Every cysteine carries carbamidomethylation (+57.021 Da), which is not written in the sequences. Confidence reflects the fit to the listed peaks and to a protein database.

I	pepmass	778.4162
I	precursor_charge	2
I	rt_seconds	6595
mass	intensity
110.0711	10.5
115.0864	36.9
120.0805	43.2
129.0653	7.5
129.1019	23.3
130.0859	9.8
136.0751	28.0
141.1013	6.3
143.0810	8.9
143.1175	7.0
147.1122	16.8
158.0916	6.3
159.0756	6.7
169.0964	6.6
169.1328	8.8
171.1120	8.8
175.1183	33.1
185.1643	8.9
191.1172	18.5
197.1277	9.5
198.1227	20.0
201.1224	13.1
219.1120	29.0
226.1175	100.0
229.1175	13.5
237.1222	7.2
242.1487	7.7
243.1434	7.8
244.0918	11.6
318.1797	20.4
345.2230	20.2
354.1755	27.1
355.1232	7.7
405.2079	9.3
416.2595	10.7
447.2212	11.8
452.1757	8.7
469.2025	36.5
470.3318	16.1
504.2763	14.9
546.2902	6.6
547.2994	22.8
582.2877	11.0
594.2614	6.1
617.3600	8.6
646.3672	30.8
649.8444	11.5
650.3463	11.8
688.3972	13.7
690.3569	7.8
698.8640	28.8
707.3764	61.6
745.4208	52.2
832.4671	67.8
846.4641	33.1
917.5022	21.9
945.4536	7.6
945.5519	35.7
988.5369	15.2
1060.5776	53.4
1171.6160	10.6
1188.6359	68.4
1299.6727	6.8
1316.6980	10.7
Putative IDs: {"AAPQQDLSVVMAGIR": "99%"}
Molecular formula: C66H114N20O21S; Monoisotopic mass: 1554.8188 Da; Explained intensity: 62%; Bonds covered: 11 of 14; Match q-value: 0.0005; Specificity: one end was not made by the enzyme; Residues whose order the peaks leave open: S8-V9, G13-I14
Peak assignments:
175.1183: y1 +R
345.2230: y3 +GI
416.2595: y4 +A
547.2994: y5 +M
646.3672: y6 +V
832.4671: y8 +SV
945.5519: y9 +L
1060.5776: y10 +D
1188.6359: y11 +Q
1316.6980: y12 +Q
707.3764: y13 2+ +P
143.0810: b2 +AA
158.0916: y1-NH3
1171.6160: y11-NH3
1299.6727: y12-NH3
649.8444: y12-H2O 2+
698.8640: y13-NH3 2+
115.0864: a2
129.0653: internal AG
141.1013: internal AP-CO
143.1175: internal GI-CO
169.0964: internal AP
171.1120: internal GI
198.1227: internal PQ-CO
201.1224: internal LS
226.1175: internal PQ
229.1175: internal DL
242.1487: internal AGI
244.0918: internal QD
354.1755: internal PQQ
469.2025: internal PQQD
582.2877: internal PQQDL
650.3463: y12-H2O 2+ isotope

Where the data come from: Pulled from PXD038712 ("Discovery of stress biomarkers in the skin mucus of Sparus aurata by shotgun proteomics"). The sample analysed here came from Sparus aurata. The sample: material: skin mucus; treatment: hypoxia. The protease used was trypsin. Instrument: Q Exactive.